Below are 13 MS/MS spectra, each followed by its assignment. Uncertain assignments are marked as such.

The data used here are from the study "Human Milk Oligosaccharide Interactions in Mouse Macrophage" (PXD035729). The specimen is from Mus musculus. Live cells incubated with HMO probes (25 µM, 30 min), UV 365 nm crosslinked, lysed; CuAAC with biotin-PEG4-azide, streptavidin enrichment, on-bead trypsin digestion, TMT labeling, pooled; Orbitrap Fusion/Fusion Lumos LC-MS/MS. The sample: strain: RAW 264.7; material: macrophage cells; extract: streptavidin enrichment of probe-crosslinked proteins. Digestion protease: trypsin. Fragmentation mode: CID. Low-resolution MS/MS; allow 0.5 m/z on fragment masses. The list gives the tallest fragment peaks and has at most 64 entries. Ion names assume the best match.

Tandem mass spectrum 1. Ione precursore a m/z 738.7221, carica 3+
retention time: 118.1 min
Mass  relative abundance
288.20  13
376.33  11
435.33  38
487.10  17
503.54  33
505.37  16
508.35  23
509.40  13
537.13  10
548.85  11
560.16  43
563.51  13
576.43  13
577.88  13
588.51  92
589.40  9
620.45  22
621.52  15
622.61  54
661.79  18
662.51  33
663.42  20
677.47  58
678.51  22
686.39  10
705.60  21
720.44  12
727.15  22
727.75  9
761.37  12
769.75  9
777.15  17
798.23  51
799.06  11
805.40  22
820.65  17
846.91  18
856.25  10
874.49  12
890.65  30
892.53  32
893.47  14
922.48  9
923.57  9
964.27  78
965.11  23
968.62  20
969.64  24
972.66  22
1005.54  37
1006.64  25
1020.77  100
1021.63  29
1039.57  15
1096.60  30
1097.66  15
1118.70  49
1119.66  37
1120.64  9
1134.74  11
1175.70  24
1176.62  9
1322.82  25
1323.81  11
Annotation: y2 +LR 288.20, y3 +F 435.33, y4 +Q 563.51, y5 +G 620.45, y6 +G 677.47, y7 +Q 805.40, y8 +S 892.53, y9 +F 1039.57, y10 +G 1096.60, y10++ 548.85, b5 820.65, b7 +NA 1005.54, b7++ 503.54, b8 +I 1118.70, b9 +G 1175.70, b9++ 588.51, b10 +F 1322.82, b11++ +S 705.60, b12++ +Q 769.75, b13++ +G 798.23, b15++ +GQ 890.65, b16++ +F 964.27, b17++ +L 1020.77, y8-H2O 874.49, y6 isotope 678.51, y8 isotope 893.47, b7 isotope 1006.64, y10 isotope 1097.66, b8 isotope 1119.66, b9 isotope 1176.62, b10 isotope 1323.81
Call: (tmt)-LQQ(deam)GYNAIGFSQGGQFLR
P(correct): 40%
Other possibilities: (tmt)-LQ(deam)QGYNAIGFSQGGQFLR 35%; (tmt)-LQQGYN(deam)AIGFSQGGQFLR 20%
Localization is not certain.

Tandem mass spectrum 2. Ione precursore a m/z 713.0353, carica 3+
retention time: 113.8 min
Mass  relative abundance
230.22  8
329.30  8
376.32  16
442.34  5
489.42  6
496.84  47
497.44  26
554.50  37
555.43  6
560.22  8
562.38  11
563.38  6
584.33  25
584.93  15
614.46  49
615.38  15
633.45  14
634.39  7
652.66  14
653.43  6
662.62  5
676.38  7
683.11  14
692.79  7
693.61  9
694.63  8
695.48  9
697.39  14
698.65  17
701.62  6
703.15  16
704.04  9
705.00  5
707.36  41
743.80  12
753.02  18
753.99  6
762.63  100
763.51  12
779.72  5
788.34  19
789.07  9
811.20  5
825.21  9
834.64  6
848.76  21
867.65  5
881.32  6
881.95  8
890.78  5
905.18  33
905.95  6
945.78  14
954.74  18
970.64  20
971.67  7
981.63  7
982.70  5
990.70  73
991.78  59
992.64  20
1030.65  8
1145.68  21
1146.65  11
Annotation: none made
Call: not identified

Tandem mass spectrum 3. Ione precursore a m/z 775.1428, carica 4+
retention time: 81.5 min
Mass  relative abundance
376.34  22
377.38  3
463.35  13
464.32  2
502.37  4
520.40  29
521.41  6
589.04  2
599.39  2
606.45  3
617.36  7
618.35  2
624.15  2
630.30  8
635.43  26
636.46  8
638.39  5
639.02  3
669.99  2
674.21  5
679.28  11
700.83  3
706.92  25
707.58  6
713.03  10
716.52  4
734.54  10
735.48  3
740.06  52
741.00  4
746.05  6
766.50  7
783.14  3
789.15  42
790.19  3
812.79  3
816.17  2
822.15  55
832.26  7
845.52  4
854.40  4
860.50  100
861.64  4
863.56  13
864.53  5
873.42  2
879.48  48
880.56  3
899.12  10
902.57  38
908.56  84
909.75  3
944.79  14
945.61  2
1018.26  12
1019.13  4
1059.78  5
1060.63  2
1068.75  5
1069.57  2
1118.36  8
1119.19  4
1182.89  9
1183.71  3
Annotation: y1 +K(tmt) 376.34, y2 +S 463.35, y3 +G 520.40, y4 +D 635.43, y5 +V 734.54, y6 +E 863.56, b9++ 638.39, b14++ 860.50, b16++ +PA 944.79, b17++ +F 1018.26, b17+++ 679.28, b18++ +T 1068.75, b18+++ 713.03, b19++ +V 1118.36, b20++ +E 1182.89, b20+++ 789.15, b21+++ +V 822.15, b23+++ +DG 879.48, y3-H2O 502.37, y4-H2O 617.36, y5-H2O 716.52, y6-H2O 845.52, b24+++ or b15++ 908.56, y1 isotope 377.38, y2 isotope 464.32, y3 isotope 521.41, y4 isotope 636.46, y5 isotope 735.48, y6 isotope 864.53
Call: (tmt)-LHDEDHTVVASNN(deam)GPAFTVEVDGSK(tmt)
P(correct): 75%
Other possibilities: (tmt)-LHDEDHTVVASN(deam)NGPAFTVEVDGSK(tmt) 15%; another sequence or form 10%
Localization is not certain.

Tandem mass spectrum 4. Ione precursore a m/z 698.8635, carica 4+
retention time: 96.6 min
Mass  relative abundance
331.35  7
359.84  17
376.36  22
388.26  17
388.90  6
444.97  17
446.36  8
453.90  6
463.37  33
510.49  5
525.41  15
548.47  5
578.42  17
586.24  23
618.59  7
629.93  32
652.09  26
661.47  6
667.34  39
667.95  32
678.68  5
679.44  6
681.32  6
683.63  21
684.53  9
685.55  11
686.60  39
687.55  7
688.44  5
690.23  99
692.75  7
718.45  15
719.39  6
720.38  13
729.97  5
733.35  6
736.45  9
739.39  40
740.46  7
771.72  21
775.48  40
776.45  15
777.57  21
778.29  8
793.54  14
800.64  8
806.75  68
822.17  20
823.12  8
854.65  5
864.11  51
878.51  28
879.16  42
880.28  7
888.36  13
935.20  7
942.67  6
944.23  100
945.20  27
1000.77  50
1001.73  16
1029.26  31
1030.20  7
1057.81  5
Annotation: y1 +K(tmt) 376.36, y2 +S 463.37, y3 +D 578.42, y4 +T 679.44, y5 +G 736.45, y6 +G 793.54, y7++ +L 453.90, b9++ 652.09, b13++ 822.17, b14++ +L 878.51, b15++ +M 944.23, b16++ +L 1000.77, b17++ +G 1029.26, b18++ +G 1057.81, y5-H2O 718.45
Call: (tmt)-YLNRDPEGQPGGELMLGGTDSK(tmt)
P(correct): 99%

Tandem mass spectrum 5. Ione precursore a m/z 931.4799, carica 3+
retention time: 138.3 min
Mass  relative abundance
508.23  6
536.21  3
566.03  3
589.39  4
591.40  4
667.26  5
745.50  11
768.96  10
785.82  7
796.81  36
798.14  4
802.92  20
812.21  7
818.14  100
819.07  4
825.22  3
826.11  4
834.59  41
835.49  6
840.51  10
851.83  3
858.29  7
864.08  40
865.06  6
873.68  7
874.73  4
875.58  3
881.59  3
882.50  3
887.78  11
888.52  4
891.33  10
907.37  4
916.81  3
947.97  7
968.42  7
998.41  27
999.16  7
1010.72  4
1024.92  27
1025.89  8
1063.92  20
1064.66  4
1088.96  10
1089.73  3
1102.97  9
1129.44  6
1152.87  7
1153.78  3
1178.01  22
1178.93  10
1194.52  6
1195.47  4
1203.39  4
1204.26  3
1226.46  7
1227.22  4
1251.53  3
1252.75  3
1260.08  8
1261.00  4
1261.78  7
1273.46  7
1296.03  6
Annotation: none made
Call: unassigned

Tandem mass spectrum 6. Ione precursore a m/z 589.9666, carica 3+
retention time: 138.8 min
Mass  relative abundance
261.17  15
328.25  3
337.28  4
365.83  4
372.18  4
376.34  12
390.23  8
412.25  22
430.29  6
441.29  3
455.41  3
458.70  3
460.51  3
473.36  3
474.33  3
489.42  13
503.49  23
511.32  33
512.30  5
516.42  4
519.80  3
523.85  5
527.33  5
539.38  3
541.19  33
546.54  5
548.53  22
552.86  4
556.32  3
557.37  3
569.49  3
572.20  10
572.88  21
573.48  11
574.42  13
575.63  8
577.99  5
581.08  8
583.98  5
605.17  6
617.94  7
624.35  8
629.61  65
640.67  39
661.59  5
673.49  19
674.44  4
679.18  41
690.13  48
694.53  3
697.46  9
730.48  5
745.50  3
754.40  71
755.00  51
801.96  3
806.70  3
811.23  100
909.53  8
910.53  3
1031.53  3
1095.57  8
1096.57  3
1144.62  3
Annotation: y2 +LE 261.17, y3 +E(na) 412.25, y4 +V 511.32, y5 +L 624.35, y8 +GDL 909.53, y10 +GE 1095.57, b3 +(tmt)-AGD 473.36, b4 +T 574.42, b5 +V 673.49, b6 +G 730.48, b7++ +E 430.29, b9 +GD 1031.53, b9++ 516.42, b10 +L 1144.62, b10++ 572.88, b11++ +L 629.61, b12++ +V 679.18, b13++ +E(na) 754.40, b14++ +L 811.23, b4-H2O 556.32, y4 isotope 512.30, b5 isotope 674.44, y8 isotope 910.53, y10 isotope 1096.57
Call: (tmt)-AGDTVGEGDLLVELE and a sodium ion in place of a proton (+21.982 Da), position not fixed by the fragments
P(correct): 40%
Other possibilities: another sequence or form 60%

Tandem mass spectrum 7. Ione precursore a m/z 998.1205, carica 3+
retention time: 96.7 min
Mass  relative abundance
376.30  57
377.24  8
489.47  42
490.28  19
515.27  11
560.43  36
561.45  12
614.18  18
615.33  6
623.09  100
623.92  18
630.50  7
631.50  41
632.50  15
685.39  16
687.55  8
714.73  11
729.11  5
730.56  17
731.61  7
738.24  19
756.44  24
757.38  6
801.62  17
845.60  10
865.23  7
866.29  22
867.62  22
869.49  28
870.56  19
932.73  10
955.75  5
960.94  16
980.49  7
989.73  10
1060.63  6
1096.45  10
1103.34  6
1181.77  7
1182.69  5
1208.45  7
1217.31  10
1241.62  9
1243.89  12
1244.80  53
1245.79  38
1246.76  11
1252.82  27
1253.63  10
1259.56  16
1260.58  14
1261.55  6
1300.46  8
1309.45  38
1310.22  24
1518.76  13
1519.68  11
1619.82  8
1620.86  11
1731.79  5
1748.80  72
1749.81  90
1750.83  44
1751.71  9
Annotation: y1 +K(tmt) 376.30, y2 +I 489.47, y3 +A 560.43, y4 +A 631.50, y5 +V 730.56, y6 +D 845.60, y7 +S 932.73, y8 +G 989.73, y9 +A 1060.63, y11 +PS 1244.80, y11++ 623.09, y12++ +E 687.55, y13++ +T 738.24, y15++ +C(cam)V 867.62, b9 1096.45, b10 +Y 1259.56, b10++ 630.50, b12 +C(cam)V 1518.76, b13 +T 1619.82, b14 +E 1748.80, b21++ 1181.77, b22++ +A 1217.31, b23++ +A 1252.82, b24++ +I 1309.45, y13-H2O++ 729.11, b10-H2O 1241.62, b13-H2O++ 801.62, b14-NH3 1731.79, y1 isotope 377.24, y3 isotope 561.45, y4 isotope 632.50, y5 isotope 731.61, y11 isotope 1245.79, b10 isotope 1260.58, b12 isotope 1519.68, b14 isotope 1749.81
Call: MTEQPMM(ox)C(cam)AYC(cam)VTEPSAGSDVAAIK(tmt)
P(correct): 45%
Other possibilities: MTEQPM(ox)MC(cam)AYC(cam)VTEPSAGSDVAAIK(tmt) 40%; M(ox)TEQPMMC(cam)AYC(cam)VTEPSAGSDVAAIK(tmt) 5%; MTEQP(ox)MMC(cam)AYC(cam)VTEPSAGSDVAAIK(tmt) 5%
Localization is not certain.

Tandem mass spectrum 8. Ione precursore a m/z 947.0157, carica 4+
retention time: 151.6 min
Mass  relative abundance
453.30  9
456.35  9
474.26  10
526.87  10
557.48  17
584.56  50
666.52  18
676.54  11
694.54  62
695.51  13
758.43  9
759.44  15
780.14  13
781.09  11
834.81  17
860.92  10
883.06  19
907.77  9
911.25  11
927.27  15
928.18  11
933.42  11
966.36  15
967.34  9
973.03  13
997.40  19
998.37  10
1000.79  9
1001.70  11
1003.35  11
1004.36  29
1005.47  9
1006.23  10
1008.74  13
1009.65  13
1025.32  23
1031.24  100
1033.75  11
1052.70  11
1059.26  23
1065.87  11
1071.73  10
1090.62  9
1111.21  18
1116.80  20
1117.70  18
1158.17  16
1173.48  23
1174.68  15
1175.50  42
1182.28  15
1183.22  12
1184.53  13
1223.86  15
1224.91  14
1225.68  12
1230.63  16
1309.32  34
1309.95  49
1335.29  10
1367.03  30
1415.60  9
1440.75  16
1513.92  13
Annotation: y7 758.43, y22++ 1309.95, y24++ +FN(deam) 1440.75, y26+++ +PN 1031.24, b2 +(tmt)-II 456.35, b3 +T 557.48, b4 +H 694.54, b6++ +PN 453.30, b7 +F 1052.70, b7++ 526.87, b8++ +N(deam) 584.56, b28+++ 1175.50, b4 isotope 695.51
Call: (tmt)-IITHPNFN(deam)GNTLDNDIM(ox)LIK(tmt)LSSPATLNSR
P(correct): 75%
Other possibilities: (tmt)-IITHPNFNGNTLDNDIM(ox)LIK(tmt)LSSPATLN(deam)SR 5%; another sequence or form 20%
Localization is not certain.

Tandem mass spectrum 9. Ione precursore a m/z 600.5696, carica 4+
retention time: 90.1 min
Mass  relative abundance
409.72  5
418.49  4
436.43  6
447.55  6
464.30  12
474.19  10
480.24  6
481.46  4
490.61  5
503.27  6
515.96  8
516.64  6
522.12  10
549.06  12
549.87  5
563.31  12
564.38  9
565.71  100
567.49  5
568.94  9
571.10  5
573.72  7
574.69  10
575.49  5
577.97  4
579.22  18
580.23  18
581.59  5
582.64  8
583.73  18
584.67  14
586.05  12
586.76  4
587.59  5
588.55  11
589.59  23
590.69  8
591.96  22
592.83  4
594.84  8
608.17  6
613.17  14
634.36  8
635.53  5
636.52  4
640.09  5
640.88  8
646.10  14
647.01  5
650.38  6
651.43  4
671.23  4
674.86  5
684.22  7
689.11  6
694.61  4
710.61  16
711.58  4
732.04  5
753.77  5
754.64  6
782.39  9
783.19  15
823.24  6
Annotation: y3 +EC(cam)R 464.30, y4 +V 563.31, y5 +A 634.36, b5++ 549.06, b8++ +IPI 710.61, b10++ +SG 782.39
Call: (tmt)-HK(tmt)QEDIPISGW(ox)AVEC(cam)R
P(correct): 30%
Other possibilities: another sequence or form 70%

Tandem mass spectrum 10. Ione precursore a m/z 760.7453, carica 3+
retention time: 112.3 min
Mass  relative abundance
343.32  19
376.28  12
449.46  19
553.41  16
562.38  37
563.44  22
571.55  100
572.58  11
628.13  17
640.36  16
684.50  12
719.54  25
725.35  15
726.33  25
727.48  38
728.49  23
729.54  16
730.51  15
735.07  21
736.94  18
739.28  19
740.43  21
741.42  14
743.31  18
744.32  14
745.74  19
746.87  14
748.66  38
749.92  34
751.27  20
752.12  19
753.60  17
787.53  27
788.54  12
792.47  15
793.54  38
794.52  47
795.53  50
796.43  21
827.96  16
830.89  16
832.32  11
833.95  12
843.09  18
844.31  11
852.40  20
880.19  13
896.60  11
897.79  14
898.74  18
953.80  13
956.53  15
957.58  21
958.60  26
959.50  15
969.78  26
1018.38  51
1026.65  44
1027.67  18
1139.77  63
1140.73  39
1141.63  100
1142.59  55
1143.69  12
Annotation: y7 787.53, y10 +P(ox)LQ 1141.63, y10++ 571.55, y11++ +I 628.13, y17++ 969.78, b1 +(tmt)-I 343.32, b3 +PL 553.41, b4 +S 640.36, b6 +QE 897.79, b7 +E 1026.65, b8 +I 1139.77, b14++ 880.19, b15++ +F 953.80, b16++ +E 1018.38, y7 isotope 788.54, b7 isotope 1027.67, b8 isotope 1140.73, y10 isotope 1142.59
Call: (tmt)-IPLSQEEIP(ox)LQGHAFEAR
P(correct): 55%
Other possibilities: (tmt)-IPLSQEEIPLQGH(ox)AFEAR 15%; another sequence or form 30%
Localization is not certain.

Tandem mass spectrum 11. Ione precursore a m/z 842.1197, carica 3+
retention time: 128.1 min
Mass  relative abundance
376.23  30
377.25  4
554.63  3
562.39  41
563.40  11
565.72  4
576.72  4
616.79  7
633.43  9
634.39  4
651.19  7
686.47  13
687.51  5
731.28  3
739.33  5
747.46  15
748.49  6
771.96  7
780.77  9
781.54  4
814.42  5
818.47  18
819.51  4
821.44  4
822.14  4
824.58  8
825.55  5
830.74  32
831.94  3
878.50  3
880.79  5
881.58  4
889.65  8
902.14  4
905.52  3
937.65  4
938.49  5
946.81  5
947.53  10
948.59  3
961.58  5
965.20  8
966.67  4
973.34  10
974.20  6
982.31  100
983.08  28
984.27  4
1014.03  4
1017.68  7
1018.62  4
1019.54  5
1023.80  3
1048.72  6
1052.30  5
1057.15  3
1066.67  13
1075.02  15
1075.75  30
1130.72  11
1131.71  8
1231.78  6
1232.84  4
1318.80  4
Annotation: y1 +K(tmt) 376.23, y2 +W 562.39, y3 +A 633.43, y4 +N 747.46, y5 +A 818.47, y6 +E 947.53, y7 +T 1048.72, b4 686.47, b6 +W(diox)L 1017.68, b7 +L 1130.72, b8 +T 1231.78, b9 +S 1318.80, b14++ 889.65, b16++ +NA 982.31, b17++ +W 1075.02, y1 isotope 377.25, y2 isotope 563.40, y3 isotope 634.39, b4 isotope 687.51, y4 isotope 748.49, y5 isotope 819.51, y6 isotope 948.59, b6 isotope 1018.62, b7 isotope 1131.71, b8 isotope 1232.84
Call: (tmt)-INTQW(diox)LLTSGTTEANAWK(tmt)
P(correct): 85%
Other possibilities: another sequence or form 15%

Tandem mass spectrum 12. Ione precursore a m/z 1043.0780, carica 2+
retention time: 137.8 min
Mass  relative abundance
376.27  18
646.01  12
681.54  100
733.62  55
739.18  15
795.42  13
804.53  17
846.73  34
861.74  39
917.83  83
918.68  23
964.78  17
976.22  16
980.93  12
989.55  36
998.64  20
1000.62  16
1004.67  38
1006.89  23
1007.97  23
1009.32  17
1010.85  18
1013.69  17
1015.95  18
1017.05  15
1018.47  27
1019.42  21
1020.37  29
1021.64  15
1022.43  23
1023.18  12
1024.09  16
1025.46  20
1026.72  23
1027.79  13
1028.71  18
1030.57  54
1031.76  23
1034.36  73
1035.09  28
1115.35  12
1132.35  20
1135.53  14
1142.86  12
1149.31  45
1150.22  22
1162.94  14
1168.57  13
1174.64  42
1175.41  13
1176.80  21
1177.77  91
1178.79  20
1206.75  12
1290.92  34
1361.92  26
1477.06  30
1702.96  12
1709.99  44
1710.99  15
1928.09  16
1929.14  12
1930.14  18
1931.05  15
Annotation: y1 +K(tmt) 376.27, y2 +K(tmt) 733.62, y3 +I 846.73, y4 +A 917.83, y6 +ME 1177.77, y7 +I 1290.92, y7++ 646.01, y8 +A 1361.92, y8++ 681.54, y9 +D 1477.06, y9++ 739.18, y10++ +M 804.53, y11++ +N 861.74, b7 795.42, b10 +IME 1168.57, b13 +AIK(tmt) 1709.99, y5-H2O 1028.71, b9-NH3 1022.43, precursor-H2O++ 1034.36, y4 isotope 918.68, y6 isotope 1178.79, b13 isotope 1710.99
Call: SYLNMDAIMEAIK(tmt)K(tmt)
P(correct): 99%

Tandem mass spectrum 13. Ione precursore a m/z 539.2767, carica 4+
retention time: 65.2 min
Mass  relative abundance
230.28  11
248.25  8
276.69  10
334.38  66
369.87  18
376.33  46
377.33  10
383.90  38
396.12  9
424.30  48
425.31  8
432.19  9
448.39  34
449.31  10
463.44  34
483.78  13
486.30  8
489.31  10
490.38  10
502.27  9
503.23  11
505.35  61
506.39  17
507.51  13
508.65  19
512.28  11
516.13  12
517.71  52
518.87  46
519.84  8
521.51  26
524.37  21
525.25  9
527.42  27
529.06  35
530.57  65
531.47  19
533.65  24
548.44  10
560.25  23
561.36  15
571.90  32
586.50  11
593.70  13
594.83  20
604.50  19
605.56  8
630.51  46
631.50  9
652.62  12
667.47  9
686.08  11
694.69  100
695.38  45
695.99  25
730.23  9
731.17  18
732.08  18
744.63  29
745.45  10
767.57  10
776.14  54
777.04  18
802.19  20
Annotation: y1 +K(tmt) 376.33, y2 +E 505.35, y3 +V 604.50, y4 +Y 767.57, y8++ 594.83, y9++ +A 630.51, y11++ +VE 744.63, y12++ +D 802.19, b2 +(tmt)-GH 424.30, b4 +QD 667.47, b4++ 334.38, b5++ +V 383.90, b6++ +E 448.39, b7++ +A 483.78, b12++ 776.14, a3 524.37, b11++ or y10++ 694.69, y1 isotope 377.33, b2 isotope 425.31, y2 isotope 506.39, y3 isotope 605.56
Call: (tmt)-GHQDVEAAQAEYVEK(tmt) with a sodium ion in place of a proton (+21.982 Da) (unlocalised)
P(correct): 90%